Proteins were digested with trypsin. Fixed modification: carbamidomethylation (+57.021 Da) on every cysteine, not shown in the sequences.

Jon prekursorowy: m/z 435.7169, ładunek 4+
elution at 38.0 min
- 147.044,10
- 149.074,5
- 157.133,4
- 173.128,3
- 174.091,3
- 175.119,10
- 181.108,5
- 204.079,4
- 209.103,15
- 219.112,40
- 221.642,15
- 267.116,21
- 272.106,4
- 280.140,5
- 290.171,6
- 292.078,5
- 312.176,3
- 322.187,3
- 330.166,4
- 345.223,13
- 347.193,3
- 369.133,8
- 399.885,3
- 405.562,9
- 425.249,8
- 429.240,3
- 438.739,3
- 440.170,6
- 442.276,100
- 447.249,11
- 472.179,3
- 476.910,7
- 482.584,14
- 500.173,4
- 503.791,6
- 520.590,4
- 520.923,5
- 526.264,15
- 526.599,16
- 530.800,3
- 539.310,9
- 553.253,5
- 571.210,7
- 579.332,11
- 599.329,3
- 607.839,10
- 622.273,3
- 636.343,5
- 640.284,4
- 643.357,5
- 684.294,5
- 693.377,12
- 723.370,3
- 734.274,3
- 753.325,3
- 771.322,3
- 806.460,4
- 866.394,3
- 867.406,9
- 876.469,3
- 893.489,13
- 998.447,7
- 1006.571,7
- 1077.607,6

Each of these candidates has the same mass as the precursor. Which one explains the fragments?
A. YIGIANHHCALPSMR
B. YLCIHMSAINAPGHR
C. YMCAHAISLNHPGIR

Final answer: C, YMCAHAISLNHPGIR. Matched ions (b and y): 2 for A, 3 for B and 23 for C.

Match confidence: 99%
Ion assignments:
175.119 → y1
345.223 → y3
442.276 → y4
221.642 → y4^2
579.332 → y5
290.171 → y5^2
693.377 → y6
347.193 → y6^2
806.460 → y7
893.489 → y8
447.249 → y8^2
1006.571 → y9
503.791 → y9^2
1077.607 → y10
539.310 → y10^2
607.839 → y11^2
405.562 → y11^3
643.357 → y12^2
429.240 → y12^3
723.370 → y13^2
482.584 → y13^3
526.264 → y14^3
734.274 → b6
425.249 → y4-NH3
876.469 → y8-NH3
438.739 → y8-NH3^2
530.800 → y10-NH3^2
599.329 → y11-NH3^2
267.116 → a2
181.108 → int AH-CO
209.103 → int AH
280.140 → int AHA
292.078 → int MC
322.187 → int HAI
369.133 → int CAH
440.170 → int CAHA
500.173 → int MCAH
526.599 → y14^3 isotope